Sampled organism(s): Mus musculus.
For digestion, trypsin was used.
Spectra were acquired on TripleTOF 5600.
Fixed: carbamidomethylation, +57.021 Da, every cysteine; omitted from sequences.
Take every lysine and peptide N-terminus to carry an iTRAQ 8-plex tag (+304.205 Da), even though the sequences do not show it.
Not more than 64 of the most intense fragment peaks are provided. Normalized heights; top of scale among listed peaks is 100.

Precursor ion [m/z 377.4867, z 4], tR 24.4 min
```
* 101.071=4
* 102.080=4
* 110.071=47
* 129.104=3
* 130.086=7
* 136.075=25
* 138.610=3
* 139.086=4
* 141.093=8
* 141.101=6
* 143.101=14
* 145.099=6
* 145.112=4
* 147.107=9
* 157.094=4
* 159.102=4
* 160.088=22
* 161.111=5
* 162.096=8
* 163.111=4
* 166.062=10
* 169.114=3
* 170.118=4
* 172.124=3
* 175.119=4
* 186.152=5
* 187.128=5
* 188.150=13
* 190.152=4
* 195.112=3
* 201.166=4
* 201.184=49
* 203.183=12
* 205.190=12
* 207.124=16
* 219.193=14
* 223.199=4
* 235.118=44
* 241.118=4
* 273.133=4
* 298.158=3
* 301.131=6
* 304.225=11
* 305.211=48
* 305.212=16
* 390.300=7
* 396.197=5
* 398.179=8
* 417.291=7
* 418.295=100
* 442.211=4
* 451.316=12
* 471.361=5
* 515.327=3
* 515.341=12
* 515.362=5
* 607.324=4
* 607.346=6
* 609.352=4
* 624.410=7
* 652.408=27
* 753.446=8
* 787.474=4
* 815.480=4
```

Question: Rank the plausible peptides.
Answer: LPHYLQK (confidence 95%)

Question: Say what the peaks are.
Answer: 101.071 = Q immonium | 110.071 = H immonium | 136.075 = Y immonium | 305.212 = tag ion | 390.300 = a1 | 398.179 = int(PHY) | 418.295 = b1 | 451.316 = y1 | 515.341 = b2 | 624.410 = a3 | 652.408 = b3 | 787.474 = a4 | 815.480 = b4

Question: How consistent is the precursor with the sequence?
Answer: Against the calculated m/z of 377.4868, the error is -0.2 ppm.

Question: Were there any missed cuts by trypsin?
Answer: Count: 0.

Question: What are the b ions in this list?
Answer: b1, b2, b3 and b4.